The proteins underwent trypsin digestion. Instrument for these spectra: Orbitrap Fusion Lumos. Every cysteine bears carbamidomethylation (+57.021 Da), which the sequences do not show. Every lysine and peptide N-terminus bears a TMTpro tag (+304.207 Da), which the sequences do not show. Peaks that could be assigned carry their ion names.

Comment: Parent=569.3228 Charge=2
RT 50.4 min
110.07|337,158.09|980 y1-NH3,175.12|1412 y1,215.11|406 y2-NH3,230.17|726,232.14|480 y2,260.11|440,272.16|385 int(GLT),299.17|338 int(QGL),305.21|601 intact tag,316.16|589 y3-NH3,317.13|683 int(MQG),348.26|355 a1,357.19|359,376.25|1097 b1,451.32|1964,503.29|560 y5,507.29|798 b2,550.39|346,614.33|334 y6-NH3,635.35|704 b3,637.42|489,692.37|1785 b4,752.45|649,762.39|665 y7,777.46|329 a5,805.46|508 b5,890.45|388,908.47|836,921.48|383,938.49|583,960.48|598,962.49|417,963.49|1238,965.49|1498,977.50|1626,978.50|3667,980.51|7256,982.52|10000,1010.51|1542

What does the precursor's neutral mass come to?
1136.631 Da, the result of (m/z minus 1.00728) times 2.

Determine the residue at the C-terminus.
Arginine [R].

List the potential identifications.
AMQGLTGR
P(correct): 99%

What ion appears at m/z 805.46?
m/z 805.46: b5, the first 5 residues (AMQGL), charge 1+.